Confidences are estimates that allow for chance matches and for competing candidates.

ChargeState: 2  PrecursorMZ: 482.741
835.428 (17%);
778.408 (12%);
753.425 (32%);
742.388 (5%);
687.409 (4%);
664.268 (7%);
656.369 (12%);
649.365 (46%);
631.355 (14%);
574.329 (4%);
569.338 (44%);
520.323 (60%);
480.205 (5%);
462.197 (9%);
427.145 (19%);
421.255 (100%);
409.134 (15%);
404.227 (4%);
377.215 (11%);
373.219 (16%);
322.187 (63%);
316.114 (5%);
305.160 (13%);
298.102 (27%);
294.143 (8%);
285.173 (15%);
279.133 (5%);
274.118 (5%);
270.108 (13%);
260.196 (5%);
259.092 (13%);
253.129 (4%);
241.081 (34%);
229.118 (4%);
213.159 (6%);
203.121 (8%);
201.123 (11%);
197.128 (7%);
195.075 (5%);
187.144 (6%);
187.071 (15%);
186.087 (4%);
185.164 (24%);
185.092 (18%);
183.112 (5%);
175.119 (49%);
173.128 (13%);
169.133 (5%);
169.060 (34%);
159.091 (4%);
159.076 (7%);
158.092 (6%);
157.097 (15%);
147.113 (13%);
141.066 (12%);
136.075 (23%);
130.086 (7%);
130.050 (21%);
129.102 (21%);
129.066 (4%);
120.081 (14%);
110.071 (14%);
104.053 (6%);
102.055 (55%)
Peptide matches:
#1 EGEEVVFR (99%)
Matched intensity: 57% | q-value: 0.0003 | From protein: Dynein heavy chain, cytoplasmic (LOC116299720, A0A6P8I8B9) | Order taken from the database: none
Peaks accounted for:
835.428 (17%) "y7";
778.408 (12%) "y6";
753.425 (32%) "unknown";
742.388 (5%) "unknown";
687.409 (4%) "unknown";
664.268 (7%) "unknown";
656.369 (12%) "unknown";
649.365 (46%) "y5";
631.355 (14%) "y5-H2O";
574.329 (4%) "unknown";
569.338 (44%) "unknown";
520.323 (60%) "y4";
480.205 (5%) "unknown";
462.197 (9%) "unknown";
427.145 (19%) "b4-H2O";
421.255 (100%) "y3";
409.134 (15%) "unknown";
404.227 (4%) "y3-NH3";
377.215 (11%) "unknown";
373.219 (16%) "unknown";
322.187 (63%) "y2";
316.114 (5%) "b3";
305.160 (13%) "y2-NH3";
298.102 (27%) "b3-H2O";
294.143 (8%) "unknown";
285.173 (15%) "unknown";
279.133 (5%) "unknown";
274.118 (5%) "unknown";
270.108 (13%) "unknown";
260.196 (5%) "unknown";
259.092 (13%) "int(EE)";
253.129 (4%) "unknown";
241.081 (34%) "int(EE-H2O)";
229.118 (4%) "int(EV)";
213.159 (6%) "unknown";
203.121 (8%) "unknown";
201.123 (11%) "int(EV-CO)";
197.128 (7%) "unknown";
195.075 (5%) "unknown";
187.144 (6%) "unknown";
187.071 (15%) "b2";
186.087 (4%) "unknown";
185.164 (24%) "unknown";
185.092 (18%) "unknown";
183.112 (5%) "unknown";
175.119 (49%) "y1";
173.128 (13%) "unknown";
169.133 (5%) "unknown";
169.060 (34%) "b2-H2O";
159.091 (4%) "unknown";
159.076 (7%) "a2";
158.092 (6%) "y1-NH3";
157.097 (15%) "unknown";
147.113 (13%) "unknown";
141.066 (12%) "unknown";
136.075 (23%) "unknown";
130.086 (7%) "unknown";
130.050 (21%) "unknown";
129.102 (21%) "unknown";
129.066 (4%) "unknown";
120.081 (14%) "imm F";
110.071 (14%) "unknown";
104.053 (6%) "unknown";
102.055 (55%) "a1"

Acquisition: In terms of species, the sample is from Actinia fragacea. Conditions of this sample: material: nematocysts; extract: SDT buffer protein extract, trypsin digest. Digestion of the proteins employed trypsin. Instrument | Q Exactive HF.